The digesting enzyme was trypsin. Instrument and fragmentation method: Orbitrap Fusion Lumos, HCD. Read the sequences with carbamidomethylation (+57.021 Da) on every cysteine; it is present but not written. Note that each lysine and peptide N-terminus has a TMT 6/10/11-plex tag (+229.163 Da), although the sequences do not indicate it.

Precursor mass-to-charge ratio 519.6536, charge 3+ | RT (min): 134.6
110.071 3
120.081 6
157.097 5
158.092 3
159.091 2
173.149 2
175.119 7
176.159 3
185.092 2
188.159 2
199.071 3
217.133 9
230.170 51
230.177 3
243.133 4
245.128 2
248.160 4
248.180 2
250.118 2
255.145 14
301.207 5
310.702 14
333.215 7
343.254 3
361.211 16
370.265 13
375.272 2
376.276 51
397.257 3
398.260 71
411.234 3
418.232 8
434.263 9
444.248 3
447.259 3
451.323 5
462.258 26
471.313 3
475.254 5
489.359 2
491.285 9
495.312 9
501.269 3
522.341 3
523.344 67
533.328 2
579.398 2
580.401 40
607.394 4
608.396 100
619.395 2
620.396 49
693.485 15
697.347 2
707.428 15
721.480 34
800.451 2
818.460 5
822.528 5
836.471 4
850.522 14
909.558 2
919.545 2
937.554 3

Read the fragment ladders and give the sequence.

The precursor ion at m/z 519.6536 carries charge 3+, so its neutral mass is 1555.939 Da.

y ladder (C-terminus first), start = water + proton (19.018):
y1 376.276: +357.258 = K(+229.16)
y2 523.344: +147.068 = F
y3 620.396: +97.052 = P
y4 707.428: +87.032 = S
y5 836.471: +129.043 = E
Remaining mass between the last y ion and MH+: 720.48 = a gap that this step does not resolve

Start at 1.007 (a proton) and follow the b series from the N-terminus:
b2 398.260: +397.253 = tentatively A + P, after taking off the terminal +229.16, order unknown
b3 495.312: +97.052 = P
b4 608.396: +113.084 = L/I
b5 721.480: +113.084 = L/I
b6 850.522: +129.042 = E
b7 937.554: +87.032 = S
Step from the final b ion to the whole peptide (MH+ - H2O): 601.38 = a gap that this step does not resolve

Putting the steps together: {397.253}PLLESPFK. This is not a full sequence. Read L as L or I.

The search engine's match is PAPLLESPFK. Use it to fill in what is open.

397.253 = [+229.1629]-PA (calculated 397.253)
Calculated mass 1555.938 Da; observed 1555.939 Da.

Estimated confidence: 0.99
Fragment assignments: imm. F = 120.081, int(SP-CO) = 157.097, int(SP) = 185.092, int(PF-CO) = 217.133, whole tag = 230.170, int(LE) = 243.133, int(PF) = 245.128, y3²⁺ = 310.702, a2 = 370.265, y1 = 376.276, b2 = 398.260, b3 = 495.312, y2 = 523.344, a4 = 580.401, b4 = 608.396, y3 = 620.396, a5 = 693.485, y4 = 707.428, b5 = 721.480, y5-H2O = 818.460, a6 = 822.528, y5 = 836.471, b6 = 850.522, a7 = 909.558, b7-H2O = 919.545, b7 = 937.554